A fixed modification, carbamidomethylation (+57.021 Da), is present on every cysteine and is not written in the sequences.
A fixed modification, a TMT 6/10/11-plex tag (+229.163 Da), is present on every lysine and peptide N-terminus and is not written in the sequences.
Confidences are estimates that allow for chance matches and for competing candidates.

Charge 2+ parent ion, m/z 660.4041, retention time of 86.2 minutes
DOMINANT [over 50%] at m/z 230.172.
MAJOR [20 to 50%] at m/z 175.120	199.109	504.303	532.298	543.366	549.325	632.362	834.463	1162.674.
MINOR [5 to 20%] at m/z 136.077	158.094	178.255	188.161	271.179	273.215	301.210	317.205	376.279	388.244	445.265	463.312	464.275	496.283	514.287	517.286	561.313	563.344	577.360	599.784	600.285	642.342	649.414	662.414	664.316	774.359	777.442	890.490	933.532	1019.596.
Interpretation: AYVVDGVVIR
Conf.: favoured
Runners-up: AYVVDGVVLR (outside chance)
Mass alone cannot separate the I and L versions.
Ions assigned for the first candidate: 230.172 is cleaved tag | 543.366 is y5 | 175.120 is y1 | 834.463 is b6 | 301.210 is b1 | 464.275 is b2 | 563.344 is b3 | 273.215 is a1 | 777.442 is b5 | 933.532 is b7 | 136.077 is imm. Y | 158.094 is y1-17 | 271.179 is y2-17 | 1019.596 is y9 | 662.414 is b4

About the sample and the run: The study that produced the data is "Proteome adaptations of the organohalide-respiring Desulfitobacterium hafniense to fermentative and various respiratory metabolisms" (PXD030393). Taxonomy: Desulfitobacterium hafniense DCB-2. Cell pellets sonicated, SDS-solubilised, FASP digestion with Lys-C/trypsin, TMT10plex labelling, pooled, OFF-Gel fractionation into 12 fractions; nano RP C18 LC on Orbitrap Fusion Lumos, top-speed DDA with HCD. Sample conditions: strain: DCB-2; material: cells; extract: OFF-Gel peptide fraction; fraction: 07. Digestion protease: trypsin. The instrument in this experiment was Orbitrap Fusion Lumos; ions were fragmented by HCD.